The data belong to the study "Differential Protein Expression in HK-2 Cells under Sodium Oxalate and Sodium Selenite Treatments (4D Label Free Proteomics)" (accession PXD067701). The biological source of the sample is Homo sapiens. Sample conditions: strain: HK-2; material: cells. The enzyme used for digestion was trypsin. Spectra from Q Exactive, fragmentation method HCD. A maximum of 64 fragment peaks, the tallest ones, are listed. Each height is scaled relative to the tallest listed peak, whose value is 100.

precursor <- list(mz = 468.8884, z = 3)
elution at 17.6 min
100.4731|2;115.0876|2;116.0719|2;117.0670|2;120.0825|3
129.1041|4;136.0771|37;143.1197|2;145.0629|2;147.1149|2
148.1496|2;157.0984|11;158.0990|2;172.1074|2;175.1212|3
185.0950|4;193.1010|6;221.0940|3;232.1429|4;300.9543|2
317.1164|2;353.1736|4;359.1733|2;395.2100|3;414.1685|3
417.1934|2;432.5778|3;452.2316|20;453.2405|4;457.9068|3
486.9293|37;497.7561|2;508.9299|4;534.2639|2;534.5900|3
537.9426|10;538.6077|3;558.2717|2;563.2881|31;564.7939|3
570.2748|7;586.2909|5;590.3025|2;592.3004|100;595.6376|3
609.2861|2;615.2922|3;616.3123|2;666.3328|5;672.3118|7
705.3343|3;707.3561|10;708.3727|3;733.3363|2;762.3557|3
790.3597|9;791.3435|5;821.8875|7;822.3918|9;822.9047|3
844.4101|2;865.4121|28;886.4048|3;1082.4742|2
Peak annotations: y(1) +R 175.1212; y(2) +G 232.1429; y(3) +Y 395.2100; y(4) +G 452.2316; y(5) +Y 615.2922; y(6) +G 672.3118; b(3) +DSR 359.1733; b(6) +PGG 570.2748; b(7) +Y 733.3363; b(8) +G 790.3597; Imm-Y 136.0771
Putative peptide: DSRPGGYGYGYGR 98%
Modifications: none
Molecular formula: C61H85N19O20
Theoretical neutral mass: 1403.6218 Da
Precursor error: +15.3 ppm
Bonds covered: 8 of 12
Neutral mass: 1403.643 Da
Termini: one end was not made by the enzyme
Order taken from the database: D1-R3, P4-G6